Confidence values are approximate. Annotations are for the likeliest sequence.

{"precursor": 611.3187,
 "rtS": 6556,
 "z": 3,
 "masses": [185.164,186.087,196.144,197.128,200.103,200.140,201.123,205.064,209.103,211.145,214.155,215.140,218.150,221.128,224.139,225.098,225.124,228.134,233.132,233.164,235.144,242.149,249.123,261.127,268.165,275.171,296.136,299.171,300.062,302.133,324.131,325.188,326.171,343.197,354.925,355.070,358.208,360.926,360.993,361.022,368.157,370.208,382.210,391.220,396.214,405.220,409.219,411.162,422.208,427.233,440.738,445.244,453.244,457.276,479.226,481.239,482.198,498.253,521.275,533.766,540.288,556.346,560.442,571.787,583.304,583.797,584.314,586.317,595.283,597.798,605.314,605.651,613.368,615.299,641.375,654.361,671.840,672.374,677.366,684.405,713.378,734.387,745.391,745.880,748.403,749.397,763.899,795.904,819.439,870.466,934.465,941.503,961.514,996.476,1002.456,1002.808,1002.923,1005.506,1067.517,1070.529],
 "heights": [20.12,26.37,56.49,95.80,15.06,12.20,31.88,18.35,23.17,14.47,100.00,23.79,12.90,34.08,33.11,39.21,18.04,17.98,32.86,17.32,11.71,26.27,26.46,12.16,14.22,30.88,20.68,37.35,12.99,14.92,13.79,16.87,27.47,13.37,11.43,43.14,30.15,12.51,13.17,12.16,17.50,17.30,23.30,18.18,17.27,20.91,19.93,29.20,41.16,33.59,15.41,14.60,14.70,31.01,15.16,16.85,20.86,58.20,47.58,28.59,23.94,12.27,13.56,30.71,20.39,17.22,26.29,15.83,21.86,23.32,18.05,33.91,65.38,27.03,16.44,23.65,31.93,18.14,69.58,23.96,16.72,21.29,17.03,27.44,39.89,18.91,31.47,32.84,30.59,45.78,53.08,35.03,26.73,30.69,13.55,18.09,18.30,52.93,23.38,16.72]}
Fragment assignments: 218.150 [y2], 275.171 [y3], 422.208 [y4], 521.275 [y5], 677.366 [y7], 748.403 [y8], 819.439 [y9], 934.465 [y10], 1005.506 [y11], 571.787 [y12^2], 615.299 [y13^2], 671.840 [y14^2], 795.904 [y16^2], 242.149 [b2], 343.197 [b3], 200.140 [y2-18], 201.123 [y2-17], 358.208 [y4-64], 457.276 [y5-64], 556.346 [y6-64], 613.368 [y7-64], 684.405 [y8-64], 870.466 [y10-64], 941.503 [y11-64], 583.304 [y13-64^2], 763.899 [y16-64^2], 224.139 [b2-18], 225.124 [b2-17], 325.188 [b3-18], 326.171 [b3-17], 586.317 [b5-17], 672.374 [b6-18], 405.220 [b7-18^2], 440.738 [b8-18^2], 996.476 [b9-17], 498.253 [b9-18^2], 1067.517 [b10-17], 533.766 [b10-18^2], 597.798 [b12-18^2], 214.155 [a2], 605.314 [precursor-18^3], 197.128 [int(LT-18)], 200.103 [int(AAG)], 205.064 [int(M[Oxidation]G)], 209.103 [int(HA)], 215.140 [int(LT)], 221.128 [int(TF-28)], 225.098 [int(SH)], 228.134 [int(AGV)], 249.123 [int(TF)], 296.136 [int(SHA)], 299.171 [int(AAGV)], 324.131 [int(HAD)], 409.219 [int(ISHA)], 411.162 [int(SHAD)], 605.651 [precursor-18^3 iso1]
Likeliest peptide: QLTFISHADAAGVVM[Oxidation]GAK
Posterior probability: 0.99
Modified residues: oxidation on M15; Explained intensity: 67%; Source protein: Phosphate acetyl/butyryltransferase family protein (CT1085, Q8KDG5); Protein's organism: Chlorobaculum tepidum; Observed mass: 1830.934 Da; Residues whose order the peaks leave open: Q1-L2, G12-V13, A17-K18

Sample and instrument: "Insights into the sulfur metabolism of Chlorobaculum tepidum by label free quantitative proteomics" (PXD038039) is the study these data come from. The material is from Chlorobaculum tepidum TLS. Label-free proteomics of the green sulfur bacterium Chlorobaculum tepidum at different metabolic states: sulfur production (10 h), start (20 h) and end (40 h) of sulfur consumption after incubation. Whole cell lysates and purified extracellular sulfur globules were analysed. The sample: material: whole cell lysate; time: 40 hours post incubation. Peptides were produced with trypsin as the protease. Fragmentation mode: HCD.